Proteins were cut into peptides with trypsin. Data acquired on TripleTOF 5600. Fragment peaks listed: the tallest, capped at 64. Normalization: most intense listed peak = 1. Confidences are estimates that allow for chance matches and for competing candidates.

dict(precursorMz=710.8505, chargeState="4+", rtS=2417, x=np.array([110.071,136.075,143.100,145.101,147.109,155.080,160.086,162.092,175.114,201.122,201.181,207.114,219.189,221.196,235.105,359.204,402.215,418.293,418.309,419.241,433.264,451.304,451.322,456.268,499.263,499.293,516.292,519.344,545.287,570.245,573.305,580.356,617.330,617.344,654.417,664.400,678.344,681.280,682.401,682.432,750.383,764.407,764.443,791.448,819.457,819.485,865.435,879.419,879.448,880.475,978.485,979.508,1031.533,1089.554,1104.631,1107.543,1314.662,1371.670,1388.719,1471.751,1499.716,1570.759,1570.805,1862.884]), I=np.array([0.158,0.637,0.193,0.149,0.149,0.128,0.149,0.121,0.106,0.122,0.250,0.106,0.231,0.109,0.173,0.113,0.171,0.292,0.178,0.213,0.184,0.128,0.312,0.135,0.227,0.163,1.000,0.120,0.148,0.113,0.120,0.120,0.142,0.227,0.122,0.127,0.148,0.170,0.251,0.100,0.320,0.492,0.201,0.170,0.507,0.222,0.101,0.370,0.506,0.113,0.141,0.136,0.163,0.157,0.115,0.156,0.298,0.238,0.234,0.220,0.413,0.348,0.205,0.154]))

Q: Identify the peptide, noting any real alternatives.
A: (itraq8)-ITYHPDGPEGQAYEVDFTPPFR
Probability: 99%
Close rivals: -

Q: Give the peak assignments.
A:
419.241: y3
516.292: y4
617.344: y5
764.407: y6
879.448: y7
978.485: y8
1107.543: y9
418.293: b1
519.344: b2
682.401: b3
819.457: b4
1031.533: b6
1314.662: b9
1371.670: b10
1499.716: b11
750.383: b11 2+
1570.759: b12
1862.884: b14
402.215: y3-NH3
499.263: y4-NH3
1089.554: y9-H2O
664.400: b3-H2O
654.417: a3
1471.751: a11
155.080: internal GP
207.114: internal AY-CO
235.105: internal AY
110.071: H immonium
136.075: Y immonium

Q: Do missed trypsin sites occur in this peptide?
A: No.